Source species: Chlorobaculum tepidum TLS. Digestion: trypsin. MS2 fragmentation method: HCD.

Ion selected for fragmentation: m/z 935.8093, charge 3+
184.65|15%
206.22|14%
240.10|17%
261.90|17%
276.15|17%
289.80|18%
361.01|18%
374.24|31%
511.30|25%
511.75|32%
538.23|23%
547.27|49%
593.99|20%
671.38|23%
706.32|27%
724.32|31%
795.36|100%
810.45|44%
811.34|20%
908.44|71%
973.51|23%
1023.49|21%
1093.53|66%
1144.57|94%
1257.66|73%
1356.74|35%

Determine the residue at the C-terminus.
Lysine (K)

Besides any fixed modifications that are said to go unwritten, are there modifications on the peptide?
Modifications to report: none.

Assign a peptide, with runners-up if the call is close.
GVHDESVAINAVEQVLGNYGIEHNLK
Certainty: firm

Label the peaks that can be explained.
b3-H2O (276.15) | y3 (374.24) | y4 (511.30) | b10^2+ (511.75) | b5 (538.23) | b11^2+ (547.27) | b7-H2O (706.32) | b7 (724.32) | b8 (795.36) | y7 (810.45) | b9 (908.44) | y8 (973.51) | b11 (1093.53) | y10 (1144.57) | y11 (1257.66)